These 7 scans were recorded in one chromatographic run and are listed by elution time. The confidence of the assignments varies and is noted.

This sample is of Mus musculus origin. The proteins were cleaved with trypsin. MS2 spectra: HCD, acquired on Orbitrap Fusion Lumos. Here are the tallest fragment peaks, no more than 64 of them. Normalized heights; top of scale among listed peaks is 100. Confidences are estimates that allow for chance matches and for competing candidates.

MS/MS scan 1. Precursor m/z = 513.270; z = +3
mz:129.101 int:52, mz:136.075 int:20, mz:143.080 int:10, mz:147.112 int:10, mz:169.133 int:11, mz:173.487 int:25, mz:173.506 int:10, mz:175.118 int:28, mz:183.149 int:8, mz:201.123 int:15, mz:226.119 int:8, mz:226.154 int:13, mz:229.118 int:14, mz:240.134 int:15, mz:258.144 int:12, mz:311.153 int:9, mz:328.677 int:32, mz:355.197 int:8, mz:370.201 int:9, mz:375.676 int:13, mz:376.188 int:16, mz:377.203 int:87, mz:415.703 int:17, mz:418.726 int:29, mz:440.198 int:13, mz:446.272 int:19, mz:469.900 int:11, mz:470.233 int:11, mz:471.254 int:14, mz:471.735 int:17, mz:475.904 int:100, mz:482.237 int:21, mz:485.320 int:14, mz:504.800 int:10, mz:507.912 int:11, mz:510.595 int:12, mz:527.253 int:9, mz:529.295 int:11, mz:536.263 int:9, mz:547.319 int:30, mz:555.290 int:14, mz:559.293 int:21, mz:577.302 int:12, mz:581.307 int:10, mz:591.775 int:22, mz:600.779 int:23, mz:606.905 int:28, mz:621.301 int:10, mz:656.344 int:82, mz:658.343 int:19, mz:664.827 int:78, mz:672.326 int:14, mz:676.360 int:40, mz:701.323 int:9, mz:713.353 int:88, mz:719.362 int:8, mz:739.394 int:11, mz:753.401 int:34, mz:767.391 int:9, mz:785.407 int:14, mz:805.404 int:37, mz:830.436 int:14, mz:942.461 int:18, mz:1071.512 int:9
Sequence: VEEKEGIPPQQQR, very strong, 99%
Annotated peaks:
mz:129.101 int:52 unassigned, mz:136.075 int:20 unassigned, mz:143.080 int:10 unassigned, mz:147.112 int:10 unassigned, mz:169.133 int:11 unassigned, mz:173.487 int:25 unassigned, mz:173.506 int:10 unassigned, mz:175.118 int:28 y1, mz:183.149 int:8 unassigned, mz:201.123 int:15 a2, mz:226.119 int:8 unassigned, mz:226.154 int:13 unassigned, mz:229.118 int:14 b2, mz:240.134 int:15 unassigned, mz:258.144 int:12 unassigned, mz:311.153 int:9 unassigned, mz:328.677 int:32 y5++, mz:355.197 int:8 unassigned, mz:370.201 int:9 unassigned, mz:375.676 int:13 unassigned, mz:376.188 int:16 unassigned, mz:377.203 int:87 y6++, mz:415.703 int:17 unassigned, mz:418.726 int:29 unassigned, mz:440.198 int:13 unassigned, mz:446.272 int:19 unassigned, mz:469.900 int:11 unassigned, mz:470.233 int:11 unassigned, mz:471.254 int:14 unassigned, mz:471.735 int:17 unassigned, mz:475.904 int:100 unassigned, mz:482.237 int:21 internal-PQQQ, mz:485.320 int:14 unassigned, mz:504.800 int:10 unassigned, mz:507.912 int:11 unassigned, mz:510.595 int:12 unassigned, mz:527.253 int:9 unassigned, mz:529.295 int:11 unassigned, mz:536.263 int:9 unassigned, mz:547.319 int:30 unassigned, mz:555.290 int:14 unassigned, mz:559.293 int:21 y4, mz:577.302 int:12 unassigned, mz:581.307 int:10 unassigned, mz:591.775 int:22 unassigned, mz:600.779 int:23 unassigned, mz:606.905 int:28 unassigned, mz:621.301 int:10 unassigned, mz:656.344 int:82 y5, mz:658.343 int:19 unassigned, mz:664.827 int:78 unassigned, mz:672.326 int:14 b6, mz:676.360 int:40 unassigned, mz:701.323 int:9 unassigned, mz:713.353 int:88 unassigned, mz:719.362 int:8 unassigned, mz:739.394 int:11 unassigned, mz:753.401 int:34 y6, mz:767.391 int:9 b7-H2O, mz:785.407 int:14 b7, mz:805.404 int:37 unassigned, mz:830.436 int:14 unassigned, mz:942.461 int:18 unassigned, mz:1071.512 int:9 unassigned

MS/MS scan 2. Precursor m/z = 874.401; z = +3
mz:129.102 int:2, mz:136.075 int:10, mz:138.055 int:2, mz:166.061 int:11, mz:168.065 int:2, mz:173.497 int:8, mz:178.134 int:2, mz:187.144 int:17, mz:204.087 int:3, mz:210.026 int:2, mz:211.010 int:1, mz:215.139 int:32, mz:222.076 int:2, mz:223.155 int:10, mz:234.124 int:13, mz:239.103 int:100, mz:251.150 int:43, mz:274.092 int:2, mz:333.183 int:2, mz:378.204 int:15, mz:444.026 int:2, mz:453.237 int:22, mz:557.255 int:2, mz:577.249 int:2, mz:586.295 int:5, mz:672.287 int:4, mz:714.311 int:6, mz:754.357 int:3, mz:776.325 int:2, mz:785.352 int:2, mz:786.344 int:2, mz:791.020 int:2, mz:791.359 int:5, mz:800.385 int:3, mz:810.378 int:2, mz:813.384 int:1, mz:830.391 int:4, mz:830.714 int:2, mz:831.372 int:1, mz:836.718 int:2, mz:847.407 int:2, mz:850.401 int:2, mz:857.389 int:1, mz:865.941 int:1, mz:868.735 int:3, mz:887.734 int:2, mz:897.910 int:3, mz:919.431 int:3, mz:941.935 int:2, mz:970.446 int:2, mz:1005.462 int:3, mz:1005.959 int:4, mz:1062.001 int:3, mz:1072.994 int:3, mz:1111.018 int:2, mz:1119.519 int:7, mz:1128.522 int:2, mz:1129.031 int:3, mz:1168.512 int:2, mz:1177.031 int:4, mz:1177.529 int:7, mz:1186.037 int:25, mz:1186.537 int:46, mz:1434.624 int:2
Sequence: LHPESKDDKHGSYENAVHSGALDD, strong, 90%
Annotated peaks:
mz:129.102 int:2 unassigned, mz:136.075 int:10 imm(Y), mz:138.055 int:2 unassigned, mz:166.061 int:11 unassigned, mz:168.065 int:2 unassigned, mz:173.497 int:8 unassigned, mz:178.134 int:2 unassigned, mz:187.144 int:17 unassigned, mz:204.087 int:3 unassigned, mz:210.026 int:2 unassigned, mz:211.010 int:1 unassigned, mz:215.139 int:32 unassigned, mz:222.076 int:2 unassigned, mz:223.155 int:10 a2, mz:234.124 int:13 unassigned, mz:239.103 int:100 unassigned, mz:251.150 int:43 b2, mz:274.092 int:2 unassigned, mz:333.183 int:2 unassigned, mz:378.204 int:15 unassigned, mz:444.026 int:2 unassigned, mz:453.237 int:22 unassigned, mz:557.255 int:2 unassigned, mz:577.249 int:2 y6, mz:586.295 int:5 unassigned, mz:672.287 int:4 internal-PESKDD, mz:714.311 int:6 y7, mz:754.357 int:3 unassigned, mz:776.325 int:2 unassigned, mz:785.352 int:2 unassigned, mz:786.344 int:2 y15++, mz:791.020 int:2 y22+++, mz:791.359 int:5 y22+++ isotope, mz:800.385 int:3 unassigned, mz:810.378 int:2 unassigned, mz:813.384 int:1 y8, mz:830.391 int:4 unassigned, mz:830.714 int:2 unassigned, mz:831.372 int:1 unassigned, mz:836.718 int:2 y23+++, mz:847.407 int:2 unassigned, mz:850.401 int:2 y16++, mz:857.389 int:1 unassigned, mz:865.941 int:1 unassigned, mz:868.735 int:3 parent-NH3+++, mz:887.734 int:2 unassigned, mz:897.910 int:3 unassigned, mz:919.431 int:3 unassigned, mz:941.935 int:2 unassigned, mz:970.446 int:2 unassigned, mz:1005.462 int:3 unassigned, mz:1005.959 int:4 unassigned, mz:1062.001 int:3 unassigned, mz:1072.994 int:3 y20++, mz:1111.018 int:2 unassigned, mz:1119.519 int:7 unassigned, mz:1128.522 int:2 y21-H2O++, mz:1129.031 int:3 y21-H2O++ isotope, mz:1168.512 int:2 unassigned, mz:1177.031 int:4 y22-H2O++, mz:1177.529 int:7 y22-NH3++, mz:1186.037 int:25 y22++, mz:1186.537 int:46 y22++ isotope, mz:1434.624 int:2 y14

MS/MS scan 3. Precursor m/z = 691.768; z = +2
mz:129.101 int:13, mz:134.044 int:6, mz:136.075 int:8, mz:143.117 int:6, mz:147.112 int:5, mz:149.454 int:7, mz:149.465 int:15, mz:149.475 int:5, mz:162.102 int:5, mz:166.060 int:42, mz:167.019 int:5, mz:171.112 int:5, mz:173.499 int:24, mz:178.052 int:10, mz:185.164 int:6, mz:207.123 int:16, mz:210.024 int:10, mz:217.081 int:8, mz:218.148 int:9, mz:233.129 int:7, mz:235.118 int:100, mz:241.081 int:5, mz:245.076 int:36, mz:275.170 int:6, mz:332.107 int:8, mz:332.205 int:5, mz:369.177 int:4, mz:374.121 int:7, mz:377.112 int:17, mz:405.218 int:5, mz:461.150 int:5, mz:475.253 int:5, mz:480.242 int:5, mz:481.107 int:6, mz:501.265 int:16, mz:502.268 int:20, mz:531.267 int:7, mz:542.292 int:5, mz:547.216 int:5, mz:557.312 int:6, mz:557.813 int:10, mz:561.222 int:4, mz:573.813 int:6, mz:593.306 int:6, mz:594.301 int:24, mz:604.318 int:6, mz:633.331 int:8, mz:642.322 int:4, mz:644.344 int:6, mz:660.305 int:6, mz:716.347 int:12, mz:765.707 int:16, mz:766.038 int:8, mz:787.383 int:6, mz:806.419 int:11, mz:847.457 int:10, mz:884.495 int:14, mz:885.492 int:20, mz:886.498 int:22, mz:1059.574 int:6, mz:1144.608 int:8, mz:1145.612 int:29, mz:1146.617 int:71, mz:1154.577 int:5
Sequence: AVTC[+57.0215]DISEDEED, strong, 90%
Annotated peaks:
mz:129.101 int:13 unassigned, mz:134.044 int:6 y1, mz:136.075 int:8 unassigned, mz:143.117 int:6 a2, mz:147.112 int:5 unassigned, mz:149.454 int:7 unassigned, mz:149.465 int:15 unassigned, mz:149.475 int:5 unassigned, mz:162.102 int:5 unassigned, mz:166.060 int:42 unassigned, mz:167.019 int:5 unassigned, mz:171.112 int:5 b2, mz:173.499 int:24 unassigned, mz:178.052 int:10 unassigned, mz:185.164 int:6 unassigned, mz:207.123 int:16 unassigned, mz:210.024 int:10 unassigned, mz:217.081 int:8 unassigned, mz:218.148 int:9 unassigned, mz:233.129 int:7 unassigned, mz:235.118 int:100 unassigned, mz:241.081 int:5 unassigned, mz:245.076 int:36 y2-H2O, mz:275.170 int:6 unassigned, mz:332.107 int:8 unassigned, mz:332.205 int:5 unassigned, mz:369.177 int:4 unassigned, mz:374.121 int:7 y3-H2O, mz:377.112 int:17 unassigned, mz:405.218 int:5 unassigned, mz:461.150 int:5 unassigned, mz:475.253 int:5 unassigned, mz:480.242 int:5 unassigned, mz:481.107 int:6 unassigned, mz:501.265 int:16 unassigned, mz:502.268 int:20 unassigned, mz:531.267 int:7 unassigned, mz:542.292 int:5 unassigned, mz:547.216 int:5 b5, mz:557.312 int:6 unassigned, mz:557.813 int:10 unassigned, mz:561.222 int:4 unassigned, mz:573.813 int:6 unassigned, mz:593.306 int:6 unassigned, mz:594.301 int:24 unassigned, mz:604.318 int:6 unassigned, mz:633.331 int:8 unassigned, mz:642.322 int:4 unassigned, mz:644.344 int:6 unassigned, mz:660.305 int:6 b6, mz:716.347 int:12 unassigned, mz:765.707 int:16 unassigned, mz:766.038 int:8 unassigned, mz:787.383 int:6 unassigned, mz:806.419 int:11 unassigned, mz:847.457 int:10 unassigned, mz:884.495 int:14 unassigned, mz:885.492 int:20 unassigned, mz:886.498 int:22 unassigned, mz:1059.574 int:6 unassigned, mz:1144.608 int:8 unassigned, mz:1145.612 int:29 unassigned, mz:1146.617 int:71 unassigned, mz:1154.577 int:5 unassigned

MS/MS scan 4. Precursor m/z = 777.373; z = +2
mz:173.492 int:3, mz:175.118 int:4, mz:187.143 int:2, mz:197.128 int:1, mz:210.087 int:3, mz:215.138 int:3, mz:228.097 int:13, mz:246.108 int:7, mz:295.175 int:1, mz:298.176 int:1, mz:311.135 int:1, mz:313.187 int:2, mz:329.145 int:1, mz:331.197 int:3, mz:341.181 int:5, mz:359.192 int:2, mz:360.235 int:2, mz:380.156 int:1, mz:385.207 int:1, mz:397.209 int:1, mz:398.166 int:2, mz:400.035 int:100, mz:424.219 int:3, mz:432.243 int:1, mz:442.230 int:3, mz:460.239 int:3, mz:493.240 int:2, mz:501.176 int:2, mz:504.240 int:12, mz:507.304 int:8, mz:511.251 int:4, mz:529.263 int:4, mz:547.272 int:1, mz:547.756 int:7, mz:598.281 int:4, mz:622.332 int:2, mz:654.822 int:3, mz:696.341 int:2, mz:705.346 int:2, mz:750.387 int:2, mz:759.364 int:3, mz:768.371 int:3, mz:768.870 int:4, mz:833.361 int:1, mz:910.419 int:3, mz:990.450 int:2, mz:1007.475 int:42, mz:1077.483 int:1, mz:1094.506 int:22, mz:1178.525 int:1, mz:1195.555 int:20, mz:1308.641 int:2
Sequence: GSTLTSPC[+57.0215]QDFGKR, very strong, 99%
Annotated peaks:
mz:173.492 int:3 unassigned, mz:175.118 int:4 y1, mz:187.143 int:2 internal-TL-CO, mz:197.128 int:1 internal-TL-H2O, mz:210.087 int:3 unassigned, mz:215.138 int:3 internal-TL, mz:228.097 int:13 b3-H2O, mz:246.108 int:7 b3, mz:295.175 int:1 unassigned, mz:298.176 int:1 unassigned, mz:311.135 int:1 unassigned, mz:313.187 int:2 unassigned, mz:329.145 int:1 unassigned, mz:331.197 int:3 a4, mz:341.181 int:5 b4-H2O, mz:359.192 int:2 b4, mz:360.235 int:2 y3, mz:380.156 int:1 unassigned, mz:385.207 int:1 unassigned, mz:397.209 int:1 unassigned, mz:398.166 int:2 unassigned, mz:400.035 int:100 unassigned, mz:424.219 int:3 unassigned, mz:432.243 int:1 a5, mz:442.230 int:3 b5-H2O, mz:460.239 int:3 b5, mz:493.240 int:2 unassigned, mz:501.176 int:2 internal-PC[+57.0215]QD, mz:504.240 int:12 y8++, mz:507.304 int:8 y4, mz:511.251 int:4 unassigned, mz:529.263 int:4 b6-H2O, mz:547.272 int:1 b6, mz:547.756 int:7 y9++, mz:598.281 int:4 y10++, mz:622.332 int:2 y5, mz:654.822 int:3 y11++, mz:696.341 int:2 y12-H2O++, mz:705.346 int:2 y12++, mz:750.387 int:2 y6, mz:759.364 int:3 unassigned, mz:768.371 int:3 parent-H2O++, mz:768.870 int:4 parent-H2O++ isotope, mz:833.361 int:1 unassigned, mz:910.419 int:3 y7, mz:990.450 int:2 y8-NH3, mz:1007.475 int:42 y8, mz:1077.483 int:1 y9-NH3, mz:1094.506 int:22 y9, mz:1178.525 int:1 y10-NH3, mz:1195.555 int:20 y10, mz:1308.641 int:2 y11

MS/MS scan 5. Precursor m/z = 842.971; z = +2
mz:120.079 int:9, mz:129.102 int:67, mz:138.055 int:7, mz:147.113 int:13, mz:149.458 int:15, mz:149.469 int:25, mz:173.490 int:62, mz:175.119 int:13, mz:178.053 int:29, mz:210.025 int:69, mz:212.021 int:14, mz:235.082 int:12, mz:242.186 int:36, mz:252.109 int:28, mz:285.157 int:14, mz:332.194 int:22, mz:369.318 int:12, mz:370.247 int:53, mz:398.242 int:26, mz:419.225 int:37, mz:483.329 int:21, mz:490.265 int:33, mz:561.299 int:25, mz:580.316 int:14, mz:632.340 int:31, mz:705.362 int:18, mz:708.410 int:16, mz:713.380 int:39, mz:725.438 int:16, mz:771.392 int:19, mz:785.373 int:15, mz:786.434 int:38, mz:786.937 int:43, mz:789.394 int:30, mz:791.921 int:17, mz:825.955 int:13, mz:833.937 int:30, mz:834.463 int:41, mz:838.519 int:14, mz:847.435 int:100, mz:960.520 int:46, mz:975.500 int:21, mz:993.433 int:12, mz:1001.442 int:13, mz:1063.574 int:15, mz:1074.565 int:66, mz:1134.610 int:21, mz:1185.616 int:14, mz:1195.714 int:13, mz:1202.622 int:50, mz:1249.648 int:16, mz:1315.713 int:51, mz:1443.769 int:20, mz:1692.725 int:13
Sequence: IKQLQNISQAAASGGAK, very strong, 99%
Annotated peaks:
mz:120.079 int:9 unassigned, mz:129.102 int:67 y1-H2O, mz:138.055 int:7 unassigned, mz:147.113 int:13 y1, mz:149.458 int:15 unassigned, mz:149.469 int:25 unassigned, mz:173.490 int:62 unassigned, mz:175.119 int:13 unassigned, mz:178.053 int:29 unassigned, mz:210.025 int:69 unassigned, mz:212.021 int:14 unassigned, mz:235.082 int:12 unassigned, mz:242.186 int:36 b2, mz:252.109 int:28 unassigned, mz:285.157 int:14 unassigned, mz:332.194 int:22 y4, mz:369.318 int:12 unassigned, mz:370.247 int:53 b3, mz:398.242 int:26 unassigned, mz:419.225 int:37 y5, mz:483.329 int:21 b4, mz:490.265 int:33 y6, mz:561.299 int:25 y7, mz:580.316 int:14 unassigned, mz:632.340 int:31 y8, mz:705.362 int:18 unassigned, mz:708.410 int:16 b6-NH3, mz:713.380 int:39 y15-H2O++, mz:725.438 int:16 b6, mz:771.392 int:19 unassigned, mz:785.373 int:15 unassigned, mz:786.434 int:38 y16++, mz:786.937 int:43 y16++ isotope, mz:789.394 int:30 unassigned, mz:791.921 int:17 unassigned, mz:825.955 int:13 unassigned, mz:833.937 int:30 unassigned, mz:834.463 int:41 parent-NH3++, mz:838.519 int:14 b7, mz:847.435 int:100 y10, mz:960.520 int:46 y11, mz:975.500 int:21 unassigned, mz:993.433 int:12 unassigned, mz:1001.442 int:13 unassigned, mz:1063.574 int:15 unassigned, mz:1074.565 int:66 y12, mz:1134.610 int:21 unassigned, mz:1185.616 int:14 y13-NH3, mz:1195.714 int:13 unassigned, mz:1202.622 int:50 y13, mz:1249.648 int:16 unassigned, mz:1315.713 int:51 y14, mz:1443.769 int:20 y15, mz:1692.725 int:13 unassigned

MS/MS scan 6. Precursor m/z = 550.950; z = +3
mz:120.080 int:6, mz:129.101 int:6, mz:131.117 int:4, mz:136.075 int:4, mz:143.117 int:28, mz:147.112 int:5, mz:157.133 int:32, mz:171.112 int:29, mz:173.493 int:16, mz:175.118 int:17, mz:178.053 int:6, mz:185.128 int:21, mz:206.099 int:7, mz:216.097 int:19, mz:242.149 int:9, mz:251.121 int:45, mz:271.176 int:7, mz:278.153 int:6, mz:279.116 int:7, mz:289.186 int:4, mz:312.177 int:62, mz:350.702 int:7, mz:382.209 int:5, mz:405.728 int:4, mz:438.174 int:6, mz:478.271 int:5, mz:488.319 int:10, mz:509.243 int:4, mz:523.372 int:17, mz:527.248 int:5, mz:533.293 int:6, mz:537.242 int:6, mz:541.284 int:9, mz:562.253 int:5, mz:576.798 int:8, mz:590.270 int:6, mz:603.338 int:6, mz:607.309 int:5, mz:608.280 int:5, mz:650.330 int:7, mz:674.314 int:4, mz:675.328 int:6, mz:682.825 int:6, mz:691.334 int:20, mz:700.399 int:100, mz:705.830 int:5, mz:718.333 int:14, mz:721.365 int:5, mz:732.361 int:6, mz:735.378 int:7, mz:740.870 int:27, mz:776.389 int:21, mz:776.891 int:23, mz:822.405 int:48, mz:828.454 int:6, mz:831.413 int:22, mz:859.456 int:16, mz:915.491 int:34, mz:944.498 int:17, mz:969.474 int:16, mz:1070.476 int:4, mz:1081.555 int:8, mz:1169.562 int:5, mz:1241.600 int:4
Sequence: not identified

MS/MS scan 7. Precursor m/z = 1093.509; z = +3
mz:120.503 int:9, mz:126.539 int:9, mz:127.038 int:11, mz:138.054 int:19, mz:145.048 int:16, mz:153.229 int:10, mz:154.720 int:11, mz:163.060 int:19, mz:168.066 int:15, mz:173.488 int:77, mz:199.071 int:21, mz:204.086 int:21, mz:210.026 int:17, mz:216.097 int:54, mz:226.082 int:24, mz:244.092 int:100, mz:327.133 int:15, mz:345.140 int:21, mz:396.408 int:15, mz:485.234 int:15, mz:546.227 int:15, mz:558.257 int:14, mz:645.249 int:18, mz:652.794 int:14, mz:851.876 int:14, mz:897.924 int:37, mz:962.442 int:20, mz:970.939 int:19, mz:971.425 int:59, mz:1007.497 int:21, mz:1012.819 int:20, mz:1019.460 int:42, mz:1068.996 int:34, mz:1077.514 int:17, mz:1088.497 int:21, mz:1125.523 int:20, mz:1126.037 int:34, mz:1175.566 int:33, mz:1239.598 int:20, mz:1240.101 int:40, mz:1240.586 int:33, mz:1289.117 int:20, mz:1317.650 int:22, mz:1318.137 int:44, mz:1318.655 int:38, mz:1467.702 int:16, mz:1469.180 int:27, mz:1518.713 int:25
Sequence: NETGGGEGVEVLVNEPYEKDDGEKGQYTHK, strong, 90%
Annotated peaks:
mz:120.503 int:9 unassigned, mz:126.539 int:9 unassigned, mz:127.038 int:11 unassigned, mz:138.054 int:19 unassigned, mz:145.048 int:16 unassigned, mz:153.229 int:10 unassigned, mz:154.720 int:11 unassigned, mz:163.060 int:19 unassigned, mz:168.066 int:15 unassigned, mz:173.488 int:77 unassigned, mz:199.071 int:21 unassigned, mz:204.086 int:21 unassigned, mz:210.026 int:17 unassigned, mz:216.097 int:54 a2, mz:226.082 int:24 b2-H2O, mz:244.092 int:100 b2, mz:327.133 int:15 b3-H2O, mz:345.140 int:21 b3, mz:396.408 int:15 unassigned, mz:485.234 int:15 unassigned, mz:546.227 int:15 unassigned, mz:558.257 int:14 unassigned, mz:645.249 int:18 b7, mz:652.794 int:14 unassigned, mz:851.876 int:14 unassigned, mz:897.924 int:37 y15++, mz:962.442 int:20 y16++, mz:970.939 int:19 unassigned, mz:971.425 int:59 unassigned, mz:1007.497 int:21 unassigned, mz:1012.819 int:20 unassigned, mz:1019.460 int:42 y17++, mz:1068.996 int:34 y18++, mz:1077.514 int:17 unassigned, mz:1088.497 int:21 unassigned, mz:1125.523 int:20 y19++, mz:1126.037 int:34 unassigned, mz:1175.566 int:33 unassigned, mz:1239.598 int:20 y21++, mz:1240.101 int:40 y21++ isotope, mz:1240.586 int:33 unassigned, mz:1289.117 int:20 y22++, mz:1317.650 int:22 y23++, mz:1318.137 int:44 unassigned, mz:1318.655 int:38 unassigned, mz:1467.702 int:16 y27++, mz:1469.180 int:27 unassigned, mz:1518.713 int:25 unassigned